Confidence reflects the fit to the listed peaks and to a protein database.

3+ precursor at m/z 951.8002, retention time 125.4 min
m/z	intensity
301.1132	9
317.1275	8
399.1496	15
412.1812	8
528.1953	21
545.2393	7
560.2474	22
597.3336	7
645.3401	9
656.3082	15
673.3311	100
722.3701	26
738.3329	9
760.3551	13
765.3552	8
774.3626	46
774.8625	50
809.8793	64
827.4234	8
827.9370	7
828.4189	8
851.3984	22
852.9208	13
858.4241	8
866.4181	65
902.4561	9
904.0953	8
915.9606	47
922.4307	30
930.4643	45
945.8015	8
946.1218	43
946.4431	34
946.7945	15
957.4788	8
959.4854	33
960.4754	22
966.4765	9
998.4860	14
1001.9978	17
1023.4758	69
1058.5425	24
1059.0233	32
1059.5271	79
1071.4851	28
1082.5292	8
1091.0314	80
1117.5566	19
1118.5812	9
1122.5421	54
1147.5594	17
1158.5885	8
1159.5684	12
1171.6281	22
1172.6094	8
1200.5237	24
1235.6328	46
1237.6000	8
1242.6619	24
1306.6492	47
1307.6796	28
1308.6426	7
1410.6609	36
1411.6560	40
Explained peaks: 851.40 (y7), 922.43 (y8), 1023.48 (y9), 1122.54 (y10), 1235.63 (y11), 1306.65 (y12), 722.37 (y13(2+)), 1091.03 (y20(2+)), 1147.56 (y21(2+)), 560.25 (b5), 673.33 (b6), 827.42 (b8), 1071.49 (b10), 1200.52 (b11), 1410.66 (b13), 774.36 (b14(2+)), 809.88 (b15(2+)), 866.42 (b16(2+)), 915.96 (b17(2+)), 966.48 (b18(2+)), 1002.00 (b19(2+)), 1059.02 (b20(2+)), 959.49 (y9-CH4SO), 1058.54 (y10-CH4SO), 1171.63 (y11-CH4SO), 1242.66 (y12-CH4SO), 1082.53 (y20-NH3(2+)), 412.18 (b4-NH3), 656.31 (b6-NH3), 765.36 (b14-H2O(2+)), 957.48 (b18-H2O(2+)), 645.34 (a6), 930.46 (parent-CH4SO(3+)), 945.80 (parent-H2O(3+)), 946.12 (parent-NH3(3+)), 301.11 (DGQ internal), 317.13 (GQM internal), 399.15 (PGED internal), 528.20 (PGEDE internal), 774.86 (b14(2+) M+1), 1059.53 (b20(2+) M+1), 1411.66 (b13 M+1)
Best hit: KDGQMLPGEDEPLHALVTANTM(+15.99)ENVK, 99%
Modifications: oxidation on M22; Calculated monoisotopic mass: 2852.3684 Da; Share of listed intensity explained: 83%; Protein match: Splicing factor 1 (SF1, Q15637); Residues: 191-216; Neutral mass: 2852.379 Da; Residues the ladder does not order: K1-M5, P7-G8, E9-D10, P12-L13, T21-K26

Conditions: organism=Homo sapiens. Digestion protease: trypsin. Peptides were fragmented with HCD.